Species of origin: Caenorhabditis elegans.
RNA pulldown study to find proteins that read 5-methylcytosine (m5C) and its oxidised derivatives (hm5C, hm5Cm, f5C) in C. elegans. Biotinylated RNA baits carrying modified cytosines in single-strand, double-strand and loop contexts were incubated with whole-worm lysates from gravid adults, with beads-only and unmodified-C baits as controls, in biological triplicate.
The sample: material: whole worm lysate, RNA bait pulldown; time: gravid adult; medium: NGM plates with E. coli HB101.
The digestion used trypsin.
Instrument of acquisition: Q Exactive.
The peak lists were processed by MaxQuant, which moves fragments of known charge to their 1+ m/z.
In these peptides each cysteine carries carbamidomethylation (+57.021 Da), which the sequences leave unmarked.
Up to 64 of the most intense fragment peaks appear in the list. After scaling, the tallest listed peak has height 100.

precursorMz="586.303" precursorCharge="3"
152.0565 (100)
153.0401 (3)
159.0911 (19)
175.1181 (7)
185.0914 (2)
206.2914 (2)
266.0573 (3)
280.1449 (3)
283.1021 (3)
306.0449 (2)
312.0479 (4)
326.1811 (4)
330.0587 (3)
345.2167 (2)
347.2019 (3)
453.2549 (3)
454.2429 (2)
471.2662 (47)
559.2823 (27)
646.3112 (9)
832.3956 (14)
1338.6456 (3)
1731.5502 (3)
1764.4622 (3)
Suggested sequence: SNKPIGSLQWSPDATR (90%)
Modified residues: none
Calculated monoisotopic mass: 1755.8904 Da
Share of listed intensity explained: 30%
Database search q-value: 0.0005
Protein: Periodic tryptophan protein 2 homolog (F55F8.3, P91341)
Residues: 95-110
Species: Caenorhabditis elegans
Measured neutral mass: 1755.887 Da
Residues whose order the peaks leave open: S1-Q9, P12-D13, A14-T15
Assigned peaks:
Imm-W 159.0911
y1 175.1181
y5^2 280.1449
y3 347.2019
y5 559.2823
y6 646.3112
y7 832.3956